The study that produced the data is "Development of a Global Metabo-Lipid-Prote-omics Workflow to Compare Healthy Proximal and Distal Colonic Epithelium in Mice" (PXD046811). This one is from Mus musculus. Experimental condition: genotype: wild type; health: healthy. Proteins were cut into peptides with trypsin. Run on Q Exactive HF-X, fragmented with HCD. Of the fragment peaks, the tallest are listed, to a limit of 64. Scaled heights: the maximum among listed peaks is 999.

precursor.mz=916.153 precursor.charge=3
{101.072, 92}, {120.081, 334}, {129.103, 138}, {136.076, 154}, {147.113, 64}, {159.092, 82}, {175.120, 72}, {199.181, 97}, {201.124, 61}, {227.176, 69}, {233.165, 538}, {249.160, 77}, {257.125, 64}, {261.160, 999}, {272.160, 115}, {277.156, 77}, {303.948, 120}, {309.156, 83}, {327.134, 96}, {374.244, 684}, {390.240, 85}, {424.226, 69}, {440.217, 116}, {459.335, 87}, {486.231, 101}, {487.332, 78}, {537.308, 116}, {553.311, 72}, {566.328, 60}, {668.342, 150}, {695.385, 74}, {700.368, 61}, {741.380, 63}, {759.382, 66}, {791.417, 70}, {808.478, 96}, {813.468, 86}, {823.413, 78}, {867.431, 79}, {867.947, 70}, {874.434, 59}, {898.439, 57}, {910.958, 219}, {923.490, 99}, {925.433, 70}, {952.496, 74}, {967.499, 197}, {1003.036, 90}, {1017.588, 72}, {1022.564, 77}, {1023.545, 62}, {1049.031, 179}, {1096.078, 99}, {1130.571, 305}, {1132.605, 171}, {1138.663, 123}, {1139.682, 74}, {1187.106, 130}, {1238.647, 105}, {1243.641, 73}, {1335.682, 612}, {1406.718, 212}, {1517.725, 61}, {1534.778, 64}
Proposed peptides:
* LFLIYYISAQQAPSEVDLEQYKK (confidence 99%)
Modifications: none; Elemental formula: C129H196N28O38; Calculated mass: 2745.4265 Da; Share of listed intensity explained: 79%; Bonds covered: 16 of 22; Source protein: Sec1 family domain-containing protein 1 (Scfd1, Q8BRF7); Organism: Mus musculus; Precursor neutral mass: 2745.437 Da; Order taken from the database: L1-F2, A9-Q10, S14-E15, D17-L18, Q20-K22
Annotation: b2+ = 261.16; b3+ = 374.24; y11+ = 1335.68; a2+ = 233.17; imm F = 120.08; y19++ = 1130.57; y16++ = 910.96; y12+ = 1406.72; y17++ = 967.50; y18++ = 1049.03; imm Y = 136.08; y11++ = 668.34; y1-H2O+ = 129.10; y20++ = 1187.11; FLIY internal = 537.31; IYY internal = 440.22; ISA internal = 272.16; y10+ = 1238.65; y7+ = 923.49; LI-CO internal = 199.18; YY internal = 327.13; imm Q = 101.07; a4+ = 459.34; b6+ = 813.47; LIY internal = 390.24; y15++ = 867.43; y14-NH3++ = 823.41; b4+ = 487.33; IY-CO internal = 249.16; y8+ = 1022.56; IY internal = 277.16; y5+ = 695.39; y21++ = 1243.64; y6-NH3+ = 791.42; LI internal = 227.18; y13-NH3++ = 759.38; QQ internal = 257.13; y1+ = 147.11; y13+ = 1534.78; y13-NH3+ = 1517.73; IS internal = 201.12; y4+ = 566.33